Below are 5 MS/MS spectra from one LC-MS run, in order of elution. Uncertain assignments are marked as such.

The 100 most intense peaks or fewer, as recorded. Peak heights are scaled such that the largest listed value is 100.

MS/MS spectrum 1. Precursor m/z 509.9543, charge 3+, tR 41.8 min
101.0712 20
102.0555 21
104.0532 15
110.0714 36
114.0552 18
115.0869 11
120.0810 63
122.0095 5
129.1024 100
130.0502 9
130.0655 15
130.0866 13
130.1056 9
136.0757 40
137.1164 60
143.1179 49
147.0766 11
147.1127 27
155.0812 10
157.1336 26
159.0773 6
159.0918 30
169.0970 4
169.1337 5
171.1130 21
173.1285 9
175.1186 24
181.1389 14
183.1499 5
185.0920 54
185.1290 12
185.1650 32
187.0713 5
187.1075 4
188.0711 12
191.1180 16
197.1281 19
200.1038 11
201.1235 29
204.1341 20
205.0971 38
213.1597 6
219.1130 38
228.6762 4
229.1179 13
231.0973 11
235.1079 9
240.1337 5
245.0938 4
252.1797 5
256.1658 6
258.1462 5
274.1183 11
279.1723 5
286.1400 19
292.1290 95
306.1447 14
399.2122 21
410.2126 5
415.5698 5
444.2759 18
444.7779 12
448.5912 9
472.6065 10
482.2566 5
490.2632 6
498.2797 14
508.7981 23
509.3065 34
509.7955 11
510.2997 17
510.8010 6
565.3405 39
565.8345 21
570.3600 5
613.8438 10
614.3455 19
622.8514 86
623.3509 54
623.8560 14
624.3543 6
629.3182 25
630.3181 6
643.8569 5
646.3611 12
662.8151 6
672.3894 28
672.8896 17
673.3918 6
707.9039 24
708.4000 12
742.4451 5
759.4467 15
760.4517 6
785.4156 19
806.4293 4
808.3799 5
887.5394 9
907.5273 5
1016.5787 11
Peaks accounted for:
mz,ion
147.11,y1 +K
204.13,y2 +G
490.26,y6
646.36,y7 +R
759.45,y8 +L
887.54,y9 +K
444.28,y9^2+
1016.58,y10 +E
565.34,y11^2+ +L
622.85,y12^2+ +D
415.57,y12^3+
672.39,y13^2+ +V
448.59,y13^3+
707.90,y14^2+ +A
114.06,b1 +(+42.01)-A
185.09,b2 +A
129.10,y1-H2O
130.09,y1-NH3
187.11,y2-NH3
258.15,y3-NH3
613.84,y12-H2O^2+
614.35,y12-NH3^2+
256.17,a3
286.14,int. AVD
102.06,Imm-E
444.78,y9^2+ 13C
623.35,y12^2+ 13C
623.86,y12^2+ 13C2
624.35,y12^2+ 13C3
672.89,y13^2+ 13C
673.39,y13^2+ 13C2
708.40,y14^2+ 13C
760.45,y8 13C
Call: (+42.01)-AAVDLEKLRASGAGK
Probability correct: 99%
Modified residues: acetylation on the N-terminus
Bond coverage: 11 of 14

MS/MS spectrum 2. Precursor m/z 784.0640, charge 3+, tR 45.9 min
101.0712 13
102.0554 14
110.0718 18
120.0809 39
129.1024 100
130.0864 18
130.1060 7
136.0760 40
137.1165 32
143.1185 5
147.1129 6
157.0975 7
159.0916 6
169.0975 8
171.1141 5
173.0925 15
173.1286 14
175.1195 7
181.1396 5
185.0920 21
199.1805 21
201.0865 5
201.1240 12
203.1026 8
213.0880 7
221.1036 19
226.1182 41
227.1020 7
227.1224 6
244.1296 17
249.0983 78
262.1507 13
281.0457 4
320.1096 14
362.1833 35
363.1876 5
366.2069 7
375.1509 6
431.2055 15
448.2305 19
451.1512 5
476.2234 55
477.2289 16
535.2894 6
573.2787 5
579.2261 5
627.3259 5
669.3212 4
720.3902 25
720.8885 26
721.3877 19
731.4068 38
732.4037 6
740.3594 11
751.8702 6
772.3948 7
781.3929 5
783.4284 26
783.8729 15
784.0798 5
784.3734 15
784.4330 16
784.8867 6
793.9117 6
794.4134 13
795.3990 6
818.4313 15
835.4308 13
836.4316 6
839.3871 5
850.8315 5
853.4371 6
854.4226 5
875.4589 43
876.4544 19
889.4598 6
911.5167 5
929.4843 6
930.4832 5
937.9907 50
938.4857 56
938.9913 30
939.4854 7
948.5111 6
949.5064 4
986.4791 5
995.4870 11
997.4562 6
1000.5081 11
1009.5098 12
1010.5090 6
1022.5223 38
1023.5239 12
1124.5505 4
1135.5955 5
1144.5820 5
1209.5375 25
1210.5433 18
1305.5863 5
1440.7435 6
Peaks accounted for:
mz,ion
175.12,y1 +R
262.15,y2 +S
535.29,y5 +TAT
731.41,y7 +PV
366.21,y7^2+
818.43,y8 +S
875.46,y9 +G
1022.52,y10 +F
889.46,y18^2+
937.99,y19^2+ +P
249.10,b2 +(-17.03)-QH
362.18,b3 +L
476.22,b4 +N
573.28,b5 +P
448.23,b9-NH3^2+
221.10,a2
157.10,int. SP-CO
173.09,int. TA
173.13,int. VT-CO
185.09,int. SP
201.12,int. VT
101.07,Imm-Q
110.07,Imm-H
120.08,Imm-F
363.19,b3 13C
477.23,b4 13C
732.40,y7 13C
876.45,y9 13C
938.49,y19^2+ 13C
938.99,y19^2+ 13C2
939.49,y19^2+ 13C3
1023.52,y10 13C
Call: (-17.03)-QHLNPPGGKTSDIFGSPVTATSR
Probability correct: 99%
Modified residues: cyclisation to pyroglutamate on the N-terminus
Bond coverage: 11 of 22

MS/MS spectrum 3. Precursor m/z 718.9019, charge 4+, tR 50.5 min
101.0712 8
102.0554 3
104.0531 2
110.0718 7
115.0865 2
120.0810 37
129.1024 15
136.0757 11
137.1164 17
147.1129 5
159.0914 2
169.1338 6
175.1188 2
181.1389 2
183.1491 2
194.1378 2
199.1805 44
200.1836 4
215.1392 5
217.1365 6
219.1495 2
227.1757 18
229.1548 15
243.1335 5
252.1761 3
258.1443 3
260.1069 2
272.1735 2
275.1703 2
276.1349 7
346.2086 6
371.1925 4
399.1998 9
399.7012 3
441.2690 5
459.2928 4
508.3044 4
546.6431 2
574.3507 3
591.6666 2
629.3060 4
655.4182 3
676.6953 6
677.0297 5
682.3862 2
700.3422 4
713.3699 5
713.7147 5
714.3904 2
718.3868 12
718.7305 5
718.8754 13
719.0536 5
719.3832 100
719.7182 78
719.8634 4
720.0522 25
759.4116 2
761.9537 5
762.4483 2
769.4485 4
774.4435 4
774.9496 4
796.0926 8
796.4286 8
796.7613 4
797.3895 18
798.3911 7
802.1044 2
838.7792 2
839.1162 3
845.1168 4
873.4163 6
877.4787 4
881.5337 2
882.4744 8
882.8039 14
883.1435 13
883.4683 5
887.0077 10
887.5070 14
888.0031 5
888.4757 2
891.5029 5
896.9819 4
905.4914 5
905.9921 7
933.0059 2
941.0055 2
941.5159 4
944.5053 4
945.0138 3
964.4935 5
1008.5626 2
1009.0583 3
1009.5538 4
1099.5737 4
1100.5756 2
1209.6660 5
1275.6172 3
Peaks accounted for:
mz,ion
147.11,y1 +K
275.17,y2 +Q
346.21,y3 +A
459.29,y4 +I
655.42,y6 +PV
769.45,y7 +N
574.35,y10^2+ +HLK
682.39,y12^2+ +SE
774.44,y14^2+ +AL
887.01,y16^2+ +PQ
591.67,y16^3+
944.51,y17^2+ +D
1008.56,y18^2+ +K
882.47,y23^3+
227.18,b2 +LI
1099.57,b9
129.10,y1-H2O
258.14,y2-NH3
199.18,a2
371.19,int. LEQ
101.07,Imm-Q
102.06,Imm-E
104.05,Imm-M
110.07,Imm-H
200.18,a2 13C
774.95,y14^2+ 13C
882.80,y23^3+ 13C
883.14,y23^3+ 13C2
887.51,y16^2+ 13C
888.00,y16^2+ 13C2
945.01,y17^2+ 13C
1009.06,y18^2+ 13C
1009.55,y18^2+ 13C2
1100.58,b9 13C
Call: LILEQMQKDPQALSEHLKNPVIAQK selected as M+1
Probability correct: 90%
Modified residues: none
Bond coverage: 13 of 24

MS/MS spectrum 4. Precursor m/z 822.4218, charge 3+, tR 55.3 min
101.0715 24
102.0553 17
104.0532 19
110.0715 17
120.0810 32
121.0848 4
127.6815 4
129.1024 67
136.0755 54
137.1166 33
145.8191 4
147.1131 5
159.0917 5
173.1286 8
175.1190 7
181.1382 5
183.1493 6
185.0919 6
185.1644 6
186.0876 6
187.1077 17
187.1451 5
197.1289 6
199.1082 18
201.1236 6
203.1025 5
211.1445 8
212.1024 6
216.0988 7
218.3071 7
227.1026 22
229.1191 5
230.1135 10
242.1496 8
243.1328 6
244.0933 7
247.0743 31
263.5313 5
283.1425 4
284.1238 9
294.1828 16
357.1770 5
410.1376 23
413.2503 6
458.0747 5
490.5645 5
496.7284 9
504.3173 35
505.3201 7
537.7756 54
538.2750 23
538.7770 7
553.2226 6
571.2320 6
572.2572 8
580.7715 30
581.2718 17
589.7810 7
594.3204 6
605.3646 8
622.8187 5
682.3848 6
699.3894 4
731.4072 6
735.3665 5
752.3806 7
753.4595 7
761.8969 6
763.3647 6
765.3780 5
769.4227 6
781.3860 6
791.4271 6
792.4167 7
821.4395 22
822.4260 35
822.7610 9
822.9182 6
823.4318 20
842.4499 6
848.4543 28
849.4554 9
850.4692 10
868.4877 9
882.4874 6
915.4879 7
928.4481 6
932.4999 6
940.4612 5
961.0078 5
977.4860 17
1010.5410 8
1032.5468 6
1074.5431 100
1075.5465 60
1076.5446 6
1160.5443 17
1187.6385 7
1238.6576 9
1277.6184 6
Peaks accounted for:
mz,ion
147.11,y1 +K
294.18,y2 +F
504.32,y4 +PL
605.36,y5 +T
791.43,y7 +GE
848.45,y8 +G
977.49,y9 +E
1074.54,y10 +P
537.78,y10^2+
1187.64,y11 +L
594.32,y11^2+
915.49,y17^2+
247.07,b2 +MD
410.14,b3 +Y
496.73,b8^2+
589.78,b10^2+ +VS
1277.62,b11 +V
129.10,y1-H2O
792.42,y15-NH3^2+
842.45,y16-H2O^2+
1160.54,b10-H2O
580.77,b10-H2O^2+
735.37,b13-H2O^2+
183.15,int. LP-CO
187.11,int. VS
199.11,int. TP
211.14,int. LP
212.10,int. QT-H2O
227.10,int. PE
230.11,int. QT
244.09,int. EGG
284.12,int. PEG
571.23,int. PEGGET
682.38,int. PKQTQV
101.07,Imm-Q
102.06,Imm-E
104.05,Imm-M
120.08,Imm-F
136.08,Imm-Y
121.08,Imm-F 13C
505.32,y4 13C
538.28,y10^2+ 13C
538.78,y10^2+ 13C2
581.27,b10-H2O^2+ 13C
849.46,y8 13C
1075.55,y10 13C
1076.54,y10 13C2
Call: MDYPKQTQVSVLPEGGETPLFK selected as M+1
Probability correct: 90%
Modified residues: none
Bond coverage: 14 of 21

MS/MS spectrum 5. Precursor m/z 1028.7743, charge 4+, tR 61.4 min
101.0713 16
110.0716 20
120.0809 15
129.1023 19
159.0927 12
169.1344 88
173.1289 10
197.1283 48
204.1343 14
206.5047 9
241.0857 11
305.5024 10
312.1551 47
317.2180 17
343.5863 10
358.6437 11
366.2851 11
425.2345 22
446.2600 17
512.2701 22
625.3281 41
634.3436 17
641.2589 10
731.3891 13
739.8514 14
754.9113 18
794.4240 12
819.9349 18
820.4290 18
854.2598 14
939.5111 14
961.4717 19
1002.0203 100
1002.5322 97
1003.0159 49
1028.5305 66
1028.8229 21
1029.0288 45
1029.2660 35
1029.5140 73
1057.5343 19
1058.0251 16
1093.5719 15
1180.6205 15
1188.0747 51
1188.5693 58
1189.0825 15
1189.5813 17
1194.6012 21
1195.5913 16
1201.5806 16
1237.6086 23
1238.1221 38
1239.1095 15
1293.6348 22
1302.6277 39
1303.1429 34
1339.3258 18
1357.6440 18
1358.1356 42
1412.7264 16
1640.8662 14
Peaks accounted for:
mz,ion
204.13,y2 +GK
317.22,y3 +L
446.26,y4 +E
731.39,y7 +AVD
1194.60,y12
1640.87,y16
1002.02,y19^2+ +PQH
1188.07,y22^2+ +DEQ
1237.61,y23^2+ +V
197.13,b2 +PV
312.16,b3 +D
425.23,b4 +L
512.27,b5 +S
1180.62,b11
634.34,b12^2+ +S
754.91,b14^2+ +LQ
129.10,y1-H2O
1412.73,y14-H2O
1057.53,y20-NH3^2+
1293.63,y24-NH3^2+
1357.64,y25-NH3^2+
625.33,b12-H2O^2+
169.13,a2
1028.53,precursor^4+
101.07,Imm-Q
110.07,Imm-H
159.09,Imm-W
1188.57,y22^2+ 13C
1358.14,y25-NH3^2+ 13C
Call: PVDLSKWSGPLSLQEVDEQPQHPLHVTYAGAAVDELGK selected as M+1
Probability correct: 70%
Alternatives: PVDLSKWSGPLSLQEVDEQ(+0.98)PQHPLHVTYAGAAVDELGK (10%)

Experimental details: Species: Homo sapiens. The sample: strain: MCF-7; material: cell lysate; method: SILAC, Q Exactive; silac pair: MCF-7 vs MCF-7 control. The protease here was trypsin. Ion dissociation was performed by HCD.